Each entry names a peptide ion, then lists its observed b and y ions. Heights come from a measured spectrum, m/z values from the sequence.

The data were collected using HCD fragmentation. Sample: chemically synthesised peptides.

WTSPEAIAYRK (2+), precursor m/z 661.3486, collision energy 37
147.1128 (15) "y1"
288.1343 (11) "b2"
303.2139 (7) "y2"
466.2773 (11) "y3"
474.2691 (31) "y8^2+"
517.7851 (4) "y9^2+"
537.3143 (49) "y4"
650.3984 (36) "y5"
721.4355 (74) "y6"
850.4781 (39) "y7"
947.5309 (100) "y8"
1034.5629 (74) "y9"
1135.6106 (30) "y10"

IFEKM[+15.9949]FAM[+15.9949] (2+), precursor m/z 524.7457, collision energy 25
166.0532 (75) "y1"
237.0903 (18) "y2"
261.1598 (55) "b2"
384.1588 (4) "y3"
390.2024 (8) "b3"
406.7042 (2) "b6^2+"
442.2227 (4) "b7^2+"
468.2037 (40) "y7^2+"
518.2973 (2) "b4"
531.1942 (6) "y4"
659.2891 (27) "y5"
665.3327 (3) "b5"
788.3317 (100) "y6"
812.4011 (9) "b6"
883.4382 (26) "b7"
935.4001 (50) "y7"

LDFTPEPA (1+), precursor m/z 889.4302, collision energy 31
187.1077 (100) "y2"
229.1183 (9) "b2"
316.1503 (2) "y3"
376.1867 (11) "b3"
413.2031 (24) "y4"
477.2344 (14) "b4"
514.2507 (5) "y5"
574.2871 (2) "b5"
703.3297 (3) "b6"

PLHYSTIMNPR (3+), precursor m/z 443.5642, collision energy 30
175.1190 (13) "y1"
211.1441 (1) "b2"
256.1368 (3) "b4^2+"
259.1312 (2) "y4^2+"
272.1717 (24) "y2"
299.6528 (8) "b5^2+"
348.2030 (20) "b3"
350.1767 (2) "b6^2+"
386.2146 (33) "y3"
511.2664 (10) "b4"
517.2551 (100) "y4"
598.2984 (8) "b5"
630.3392 (18) "y5"
699.3461 (14) "b6"
731.3868 (9) "y6"
812.4301 (4) "b7"
818.4189 (4) "y7"
981.4822 (1) "y8"

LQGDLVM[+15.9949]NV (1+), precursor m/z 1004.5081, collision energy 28
242.1499 (25) "b2"
379.1646 (100) "y3"
414.1983 (46) "b4"
478.2330 (55) "y4"
527.2824 (30) "b5"
591.3171 (21) "y5"
626.3508 (65) "b6"
763.3655 (29) "y7"
773.3862 (38) "b7"
887.4291 (30) "b8"

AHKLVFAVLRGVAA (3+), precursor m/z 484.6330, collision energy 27
161.0921 (43) "y2"
209.1033 (47) "b2"
275.1790 (10) "b5^2+"
337.1983 (12) "b3"
343.2214 (16) "y7^2+"
348.7132 (21) "b6^2+"
384.2318 (35) "b7^2+"
433.7660 (10) "b8^2+"
450.2823 (25) "b4"
452.2742 (7) "y9^2+"
473.2831 (23) "y5"
549.3508 (26) "b5"
568.3586 (8) "b10^2+"
586.3671 (100) "y6"
596.8693 (36) "b11^2+"
622.3979 (11) "y12^2+"
646.4035 (71) "b12^2+"
681.9221 (46) "b13^2+"
685.4355 (87) "y7"
696.4191 (15) "b6"
756.4727 (60) "y8"
767.4563 (25) "b7"
903.5411 (15) "y9"

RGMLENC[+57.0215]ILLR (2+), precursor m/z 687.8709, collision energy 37
175.1190 (100) "y1"
214.1299 (3) "b2"
288.2030 (11) "y2"
294.1521 (4) "b5^2+"
345.1703 (5) "b3"
351.1736 (14) "b6^2+"
401.2871 (7) "y3"
431.1889 (19) "b7^2+"
458.2544 (10) "b4"
459.2473 (2) "y7^2+"
487.7310 (2) "b8^2+"
514.3712 (7) "y4"
587.2970 (27) "b5"
674.4018 (7) "y5"
701.3399 (27) "b6"
788.4447 (27) "y6"
861.3705 (47) "b7"
917.4873 (19) "y7"
974.4547 (33) "b8"
1030.5714 (17) "y8"
1087.5387 (32) "b9"
1161.6118 (15) "y9"
1200.6228 (16) "b10"
1218.6333 (37) "y10"

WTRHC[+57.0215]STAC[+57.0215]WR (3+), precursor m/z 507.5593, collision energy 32
175.1190 (37) "y1"
261.1181 (5) "y3^2+"
288.1343 (2) "b2"
291.1508 (11) "b4^2+"
296.6367 (2) "y4^2+"
347.1605 (2) "y5^2+"
361.1983 (11) "y2"
371.1661 (13) "b5^2+"
414.6821 (10) "b6^2+"
444.2354 (13) "b3"
465.2060 (7) "b7^2+"
470.6918 (3) "y7^2+"
500.7245 (3) "b8^2+"
521.2289 (34) "y3"
539.2213 (6) "y8^2+"
580.7399 (3) "b9^2+"
581.2943 (14) "b4"
592.2661 (48) "y4"
617.2719 (30) "y9^2+"
667.7957 (100) "y10^2+"
693.3137 (45) "y5"
780.3458 (34) "y6"
940.3764 (10) "y7"
1077.4353 (3) "y8"

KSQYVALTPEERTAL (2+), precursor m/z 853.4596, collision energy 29
216.1343 (8) "b2"
344.1928 (10) "b3"
460.2878 (6) "y4"
507.2562 (12) "b4"
589.3304 (20) "y5"
606.3246 (28) "b5"
677.3617 (18) "b6"
701.8699 (3) "b12^2+"
718.3730 (2) "y6"
745.8961 (1) "y13^2+"
752.3937 (3) "b13^2+"
787.9123 (10) "b14^2+"
789.4121 (2) "y14^2+"
790.4457 (21) "b7"
815.4258 (79) "y7"
891.4935 (20) "b8"
916.4734 (63) "y8"
1029.5575 (45) "y9"
1100.5946 (100) "y10"
1117.5887 (3) "b10"
1199.6631 (45) "y11"
1246.6313 (1) "b11"
1362.7263 (28) "y12"
1490.7849 (7) "y13"
1577.8170 (23) "y14"